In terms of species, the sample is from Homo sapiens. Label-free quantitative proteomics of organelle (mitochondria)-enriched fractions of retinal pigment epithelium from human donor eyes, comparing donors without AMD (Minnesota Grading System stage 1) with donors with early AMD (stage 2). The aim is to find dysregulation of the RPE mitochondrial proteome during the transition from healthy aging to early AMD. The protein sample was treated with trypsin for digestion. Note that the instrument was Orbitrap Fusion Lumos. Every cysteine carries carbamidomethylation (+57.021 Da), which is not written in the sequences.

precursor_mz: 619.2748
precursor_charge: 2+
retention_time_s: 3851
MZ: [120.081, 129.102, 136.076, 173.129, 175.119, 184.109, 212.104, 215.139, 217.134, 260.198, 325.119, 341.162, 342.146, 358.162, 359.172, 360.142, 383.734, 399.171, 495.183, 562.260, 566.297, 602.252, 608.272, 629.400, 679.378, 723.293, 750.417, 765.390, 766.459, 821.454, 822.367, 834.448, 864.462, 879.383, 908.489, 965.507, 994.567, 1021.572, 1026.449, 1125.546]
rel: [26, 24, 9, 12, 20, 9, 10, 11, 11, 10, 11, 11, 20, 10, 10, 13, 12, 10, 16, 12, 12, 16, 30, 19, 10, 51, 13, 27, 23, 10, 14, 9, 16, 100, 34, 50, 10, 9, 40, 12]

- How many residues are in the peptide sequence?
  Its length is 10 residues.

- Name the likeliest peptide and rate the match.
  NPFGVDICCR
Confidence in the match: almost certain, 99%

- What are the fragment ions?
  120.081: imm F, 175.119: y1, 184.109: a2, 212.104: b2, 341.162: b3-H2O, 342.146: b3-NH3, 359.172: b3, 399.171: b4-NH3, 495.183: y3, 562.260: y9++, 608.272: y4, 723.293: y5, 822.367: y6, 879.383: y7, 1026.449: y8